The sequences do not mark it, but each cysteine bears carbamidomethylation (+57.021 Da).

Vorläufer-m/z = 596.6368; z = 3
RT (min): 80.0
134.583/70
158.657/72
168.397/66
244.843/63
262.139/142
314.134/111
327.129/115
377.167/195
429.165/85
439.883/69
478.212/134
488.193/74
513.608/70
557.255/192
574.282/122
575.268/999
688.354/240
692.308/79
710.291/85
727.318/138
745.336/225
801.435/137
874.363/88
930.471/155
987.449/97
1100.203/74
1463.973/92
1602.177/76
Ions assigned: 262.139 = y2 | 314.134 = internal PTN(deam) | 327.129 = b3-H2O | 377.167 = y3 | 478.212 = y4 | 557.255 = y5-H2O | 575.268 = y5 | 688.354 = y6 | 727.318 = b7-H2O | 745.336 = b7 | 801.435 = y7 | 930.471 = y8 | 987.449 = b9
Best candidate: ESQISAEIELLPTN(deam)DK (99%)
Bond coverage: 8 of 15
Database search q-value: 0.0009
Protein match: AP-2 complex subunit mu (Ap2m1, P84092)
Protein's organism: Rattus norvegicus
Measured neutral mass: 1786.889 Da
Order not shown by the fragments: E1-E7, D15-K16

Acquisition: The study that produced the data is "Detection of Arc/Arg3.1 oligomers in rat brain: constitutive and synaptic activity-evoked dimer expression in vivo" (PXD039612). The material is from Rattus norvegicus. The digestion used trypsin. Precursors were fragmented using HCD; instrument: Orbitrap Exploris 480.